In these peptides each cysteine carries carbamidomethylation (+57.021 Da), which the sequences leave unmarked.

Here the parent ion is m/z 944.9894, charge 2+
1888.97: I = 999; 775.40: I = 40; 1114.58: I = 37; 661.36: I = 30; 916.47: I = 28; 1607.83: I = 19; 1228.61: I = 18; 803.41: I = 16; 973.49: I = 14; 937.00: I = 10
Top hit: SPVYK[hydroxyisobutyryl]NPTPGSSELAQK [35%]
Measured neutral mass: 1887.964 Da
Peaks accounted for: 661.36 -> b5 | 775.40 -> b6 | 803.41 -> y14++ | 916.47 -> y9 | 973.49 -> b8 | 1114.58 -> y11 | 1228.61 -> y12 | 1888.97 -> parent

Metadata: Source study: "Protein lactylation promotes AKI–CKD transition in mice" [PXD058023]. The sample was taken from Mus musculus. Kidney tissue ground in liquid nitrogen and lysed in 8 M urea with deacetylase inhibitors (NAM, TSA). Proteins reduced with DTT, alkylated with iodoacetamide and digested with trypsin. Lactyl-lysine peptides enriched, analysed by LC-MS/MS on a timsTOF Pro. Conditions of this sample: material: kidney. Protease used: trypsin. These spectra were measured on timsTOF Pro. Peaks come from MaxQuant's processed lists, in which most multiply charged fragments are given as 1+.